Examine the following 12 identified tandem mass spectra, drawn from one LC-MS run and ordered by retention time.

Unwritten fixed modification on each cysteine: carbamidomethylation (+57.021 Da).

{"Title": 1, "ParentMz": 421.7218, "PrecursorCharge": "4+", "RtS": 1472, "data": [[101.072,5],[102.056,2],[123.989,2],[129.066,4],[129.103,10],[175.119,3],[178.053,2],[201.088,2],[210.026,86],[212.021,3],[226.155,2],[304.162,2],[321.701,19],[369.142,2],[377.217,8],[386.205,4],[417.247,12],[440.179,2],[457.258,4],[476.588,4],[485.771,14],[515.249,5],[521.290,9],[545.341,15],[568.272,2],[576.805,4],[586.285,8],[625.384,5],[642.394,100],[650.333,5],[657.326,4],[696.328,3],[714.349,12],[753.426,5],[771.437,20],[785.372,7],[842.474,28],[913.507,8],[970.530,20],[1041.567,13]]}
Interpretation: GAGAKEEAGAAEPKLER (prob. 99%)
Elemental formula: C70H118N22O26
Neutral mass: 1682.858 Da
Identified fragments: 101.072 = a2 | 102.056 = imm(E) | 129.066 = b2 | 175.119 = y1 | 201.088 = int(EA) | 226.155 = int(PK) | 304.162 = y2 | 321.701 = y5++ | 377.217 = y6-H2O++ | 386.205 = int(GAKE) | 417.247 = y3 | 457.258 = y8++ | 476.588 = y13+++ | 485.771 = y9++ | 521.290 = y10++ | 545.341 = y4 | 576.805 = y11-H2O++ | 642.394 = y5 | 650.333 = y12++ | 696.328 = b8-H2O | 714.349 = b8 | 753.426 = y6-H2O | 771.437 = y6 | 842.474 = y7 | 913.507 = y8 | 970.530 = y9 | 1041.567 = y10

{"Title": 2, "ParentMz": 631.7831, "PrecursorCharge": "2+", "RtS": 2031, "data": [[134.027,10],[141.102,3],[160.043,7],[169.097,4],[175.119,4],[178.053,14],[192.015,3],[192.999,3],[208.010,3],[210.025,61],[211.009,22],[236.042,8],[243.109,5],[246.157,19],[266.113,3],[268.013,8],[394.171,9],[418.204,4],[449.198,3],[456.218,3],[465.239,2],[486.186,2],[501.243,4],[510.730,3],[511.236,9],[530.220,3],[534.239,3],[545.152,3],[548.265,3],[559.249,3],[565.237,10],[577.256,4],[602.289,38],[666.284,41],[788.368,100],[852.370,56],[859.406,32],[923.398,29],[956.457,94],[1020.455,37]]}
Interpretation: GANPAWTM[Oxidation]GDAR (prob. 99%)
Elemental formula: C52H79N17O18S
Neutral mass: 1261.552 Da
Identified fragments: 175.119 = y1 | 243.109 = b3 | 246.157 = y2 | 394.171 = b5-NH3 | 418.204 = y4 | 501.243 = y5-CH4SO | 510.730 = y9++ | 559.249 = y10-NH3++ | 565.237 = y5 | 602.289 = y6-CH4SO | 666.284 = y6 | 788.368 = y7-CH4SO | 852.370 = y7 | 859.406 = y8-CH4SO | 923.398 = y8 | 956.457 = y9-CH4SO | 1020.455 = y9

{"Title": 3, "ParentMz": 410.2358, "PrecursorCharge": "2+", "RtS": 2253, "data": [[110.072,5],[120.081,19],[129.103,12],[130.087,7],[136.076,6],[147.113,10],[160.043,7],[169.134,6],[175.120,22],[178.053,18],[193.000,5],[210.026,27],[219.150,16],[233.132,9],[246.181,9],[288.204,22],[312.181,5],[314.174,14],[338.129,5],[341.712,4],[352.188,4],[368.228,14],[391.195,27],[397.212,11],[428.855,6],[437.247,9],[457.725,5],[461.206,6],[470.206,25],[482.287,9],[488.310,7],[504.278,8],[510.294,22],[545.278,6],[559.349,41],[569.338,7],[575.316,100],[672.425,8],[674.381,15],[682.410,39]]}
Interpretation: M[Oxidation]LAEIVK (prob. 99%)
Elemental formula: C36H66N8O11S
Neutral mass: 818.457 Da
Identified fragments: 129.103 = y1-H2O | 130.087 = y1-NH3 | 147.113 = y1 | 233.132 = a2 | 246.181 = y2 | 461.206 = b4 | 488.310 = y4 | 510.294 = b5-CH4SO | 559.349 = y5 | 672.425 = y6

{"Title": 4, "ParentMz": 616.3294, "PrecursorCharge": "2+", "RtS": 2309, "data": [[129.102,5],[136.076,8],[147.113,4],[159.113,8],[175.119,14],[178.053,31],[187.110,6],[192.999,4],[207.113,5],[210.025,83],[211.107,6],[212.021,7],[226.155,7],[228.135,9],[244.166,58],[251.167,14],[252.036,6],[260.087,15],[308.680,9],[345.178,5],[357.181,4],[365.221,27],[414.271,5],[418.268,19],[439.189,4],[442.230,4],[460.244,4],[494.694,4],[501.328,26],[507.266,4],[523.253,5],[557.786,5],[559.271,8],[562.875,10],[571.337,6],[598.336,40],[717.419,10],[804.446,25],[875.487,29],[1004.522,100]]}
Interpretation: VQEASAEVTGLK (prob. 99%)
Elemental formula: C52H90N14O20
Neutral mass: 1230.644 Da
Identified fragments: 129.102 = y1-H2O | 147.113 = y1 | 211.107 = b2-NH3 | 228.135 = b2 | 357.181 = b3 | 418.268 = y4 | 557.786 = y11-H2O++ | 717.419 = y7 | 804.446 = y8 | 875.487 = y9 | 1004.522 = y10

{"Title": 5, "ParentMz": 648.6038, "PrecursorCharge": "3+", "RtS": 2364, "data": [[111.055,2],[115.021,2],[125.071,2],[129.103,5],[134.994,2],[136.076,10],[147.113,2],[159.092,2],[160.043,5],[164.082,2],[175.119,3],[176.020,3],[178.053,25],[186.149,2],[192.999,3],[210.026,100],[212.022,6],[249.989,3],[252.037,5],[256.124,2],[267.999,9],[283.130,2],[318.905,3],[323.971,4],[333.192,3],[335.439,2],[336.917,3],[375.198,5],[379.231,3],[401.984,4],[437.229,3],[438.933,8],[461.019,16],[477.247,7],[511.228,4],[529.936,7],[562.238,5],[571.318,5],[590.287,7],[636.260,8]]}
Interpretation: YNKDDPAM[Oxidation]EEEESGWK (prob. 90%)
Elemental formula: C82H118N20O33S
Neutral mass: 1942.790 Da
Identified fragments: 129.103 = y1-H2O | 136.076 = imm(Y) | 147.113 = y1 | 159.092 = imm(W) | 333.192 = y2 | 477.247 = y4 | 636.260 = b5

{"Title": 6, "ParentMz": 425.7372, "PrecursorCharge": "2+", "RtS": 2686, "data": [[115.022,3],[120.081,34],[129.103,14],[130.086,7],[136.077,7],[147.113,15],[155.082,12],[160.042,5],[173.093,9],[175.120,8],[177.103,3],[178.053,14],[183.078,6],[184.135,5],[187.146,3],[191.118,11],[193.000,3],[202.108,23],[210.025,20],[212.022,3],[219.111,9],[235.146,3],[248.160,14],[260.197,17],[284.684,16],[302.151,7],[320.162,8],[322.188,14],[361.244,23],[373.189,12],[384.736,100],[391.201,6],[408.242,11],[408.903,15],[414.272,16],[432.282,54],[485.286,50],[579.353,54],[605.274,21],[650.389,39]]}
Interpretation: EAAFATLK (prob. 99%)
Elemental formula: C39H63N9O12
Neutral mass: 849.460 Da
Identified fragments: 120.081 = imm(F) | 129.103 = y1-H2O | 130.086 = y1-NH3 | 147.113 = y1 | 173.093 = a2 | 183.078 = b2-H2O | 260.197 = y2 | 302.151 = int(FAT-H2O) | 320.162 = int(FAT) | 361.244 = y3 | 391.201 = int(AFAT) | 414.272 = y4-H2O | 432.282 = y4 | 579.353 = y5 | 650.389 = y6

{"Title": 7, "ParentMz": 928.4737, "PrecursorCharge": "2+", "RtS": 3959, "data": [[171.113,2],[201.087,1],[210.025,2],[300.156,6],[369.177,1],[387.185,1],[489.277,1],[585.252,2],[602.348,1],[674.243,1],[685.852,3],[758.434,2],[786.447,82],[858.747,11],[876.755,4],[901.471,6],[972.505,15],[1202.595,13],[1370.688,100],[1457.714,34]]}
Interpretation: VAEVSPATEADPSIAAATR (prob. 99%)
Elemental formula: C78H130N22O30
Neutral mass: 1854.933 Da
Identified fragments: 171.113 = b2 | 201.087 = int(AE) | 300.156 = b3 | 387.185 = int(AEVS) | 489.277 = y5 | 585.252 = int(PATEAD) | 685.852 = y14++ | 786.447 = y8 | 901.471 = y9 | 972.505 = y10 | 1202.595 = y12 | 1370.688 = y14 | 1457.714 = y15

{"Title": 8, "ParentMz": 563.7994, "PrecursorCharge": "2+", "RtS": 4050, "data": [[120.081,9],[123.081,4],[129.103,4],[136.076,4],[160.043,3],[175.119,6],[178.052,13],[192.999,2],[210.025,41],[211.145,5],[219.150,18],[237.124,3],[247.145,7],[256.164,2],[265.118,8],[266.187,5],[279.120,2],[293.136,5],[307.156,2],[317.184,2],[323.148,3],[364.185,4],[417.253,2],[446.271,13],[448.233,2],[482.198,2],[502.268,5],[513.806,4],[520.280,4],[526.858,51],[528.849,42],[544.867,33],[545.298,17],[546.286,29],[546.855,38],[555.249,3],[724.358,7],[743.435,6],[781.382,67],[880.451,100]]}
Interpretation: FVVGYDTAVR (prob. 99%)
Elemental formula: C52H79N13O15
Neutral mass: 1125.584 Da
Identified fragments: 120.081 = imm(F) | 136.076 = imm(Y) | 175.119 = y1 | 219.150 = a2 | 247.145 = b2 | 256.164 = int(VVG) | 446.271 = y4 | 724.358 = y6 | 781.382 = y7 | 880.451 = y8

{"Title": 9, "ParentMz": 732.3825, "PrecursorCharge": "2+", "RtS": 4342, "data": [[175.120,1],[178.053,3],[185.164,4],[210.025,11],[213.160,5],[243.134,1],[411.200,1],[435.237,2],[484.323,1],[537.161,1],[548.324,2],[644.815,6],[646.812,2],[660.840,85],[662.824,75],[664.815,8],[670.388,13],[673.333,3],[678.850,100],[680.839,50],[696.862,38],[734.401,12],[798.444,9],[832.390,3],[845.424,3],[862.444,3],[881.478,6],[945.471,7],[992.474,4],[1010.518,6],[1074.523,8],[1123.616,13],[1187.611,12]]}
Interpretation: LVLEM[Oxidation]QGEIIM[Oxidation]R (prob. 90%)
Elemental formula: C62H110N16O20S2
Neutral mass: 1462.750 Da
Identified fragments: 175.120 = y1 | 185.164 = a2 | 213.160 = b2 | 435.237 = y3 | 484.323 = y4-CH4SO | 548.324 = y4 | 670.388 = y6-CH4SO | 734.401 = y6 | 798.444 = y7-CH4SO | 845.424 = y7-NH3 | 862.444 = y7 | 1074.523 = y9-CH4SO | 1187.611 = y10-CH4SO

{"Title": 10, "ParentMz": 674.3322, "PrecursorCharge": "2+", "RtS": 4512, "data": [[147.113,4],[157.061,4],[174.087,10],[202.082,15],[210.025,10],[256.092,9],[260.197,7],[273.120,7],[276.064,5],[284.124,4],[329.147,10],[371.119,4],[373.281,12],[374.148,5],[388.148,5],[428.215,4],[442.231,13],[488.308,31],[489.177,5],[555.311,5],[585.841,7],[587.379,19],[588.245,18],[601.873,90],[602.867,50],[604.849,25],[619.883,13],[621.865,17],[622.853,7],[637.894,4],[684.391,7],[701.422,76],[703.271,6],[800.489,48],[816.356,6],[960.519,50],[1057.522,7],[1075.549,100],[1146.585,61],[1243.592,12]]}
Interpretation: NSADCVNVDLLK (prob. 99%)
Elemental formula: C55H94N16O21S
Neutral mass: 1346.650 Da
Identified fragments: 147.113 = y1 | 174.087 = a2 | 202.082 = b2 | 256.092 = b3-NH3 | 260.197 = y2 | 273.120 = b3 | 276.064 = int(DC) | 329.147 = int(NVD) | 371.119 = b4-NH3 | 373.281 = y3 | 374.148 = int(CVN) | 388.148 = b4 | 428.215 = int(VNVD) | 442.231 = int(NVDL) | 488.308 = y4 | 489.177 = int(DCVN) | 587.379 = y5 | 684.391 = y6-NH3 | 701.422 = y6 | 800.489 = y7 | 960.519 = y8 | 1075.549 = y9 | 1146.585 = y10

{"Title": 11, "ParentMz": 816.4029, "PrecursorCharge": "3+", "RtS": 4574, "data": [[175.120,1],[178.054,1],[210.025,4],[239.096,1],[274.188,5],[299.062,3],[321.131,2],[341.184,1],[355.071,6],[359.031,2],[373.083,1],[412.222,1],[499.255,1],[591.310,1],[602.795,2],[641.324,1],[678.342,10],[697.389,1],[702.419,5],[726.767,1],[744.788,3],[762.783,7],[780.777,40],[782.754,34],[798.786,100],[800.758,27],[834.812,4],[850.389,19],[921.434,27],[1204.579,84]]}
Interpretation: SAAPTAAATSVSEVPSVAGDSTTDVR (prob. 90%)
Elemental formula: C100H167N29O42
Neutral mass: 2446.187 Da
Identified fragments: 175.120 = y1 | 274.188 = y2 | 341.184 = int(AAPT) | 412.222 = int(PTAAA) | 499.255 = b6 | 591.310 = y5 | 602.795 = y12++ | 641.324 = b8 | 678.342 = y6 | 850.389 = y8 | 921.434 = y9 | 1204.579 = y12

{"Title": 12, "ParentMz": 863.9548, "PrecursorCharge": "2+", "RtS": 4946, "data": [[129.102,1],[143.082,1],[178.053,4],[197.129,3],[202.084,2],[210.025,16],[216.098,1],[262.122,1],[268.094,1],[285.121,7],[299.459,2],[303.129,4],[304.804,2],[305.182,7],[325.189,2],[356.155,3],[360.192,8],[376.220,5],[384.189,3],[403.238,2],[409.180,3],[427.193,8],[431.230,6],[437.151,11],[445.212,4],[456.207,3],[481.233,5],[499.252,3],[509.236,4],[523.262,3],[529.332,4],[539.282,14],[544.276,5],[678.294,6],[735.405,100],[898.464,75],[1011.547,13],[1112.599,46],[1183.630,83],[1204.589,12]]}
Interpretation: AASNTVATIYPVYASAK (prob. 99%)
Elemental formula: C78H123N19O25
Neutral mass: 1725.895 Da
Identified fragments: 129.102 = y1-H2O | 143.082 = b2 | 197.129 = int(PV) | 202.084 = int(SN) | 216.098 = int(NT) | 285.121 = int(SNT-H2O) | 303.129 = int(SNT) | 305.182 = y3 | 360.192 = int(YPV) | 376.220 = y4 | 427.193 = b5-H2O | 431.230 = int(PVYA) | 539.282 = y5 | 544.276 = b6 | 735.405 = y7 | 898.464 = y8 | 1011.547 = y9 | 1112.599 = y10 | 1183.630 = y11

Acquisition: Biological source: Chlamydomonas reinhardtii. The sample: material: isolated lipid droplets; treatment: nitrogen starvation; genotype: wild type. Cleaved with trypsin. Run on Q Exactive HF.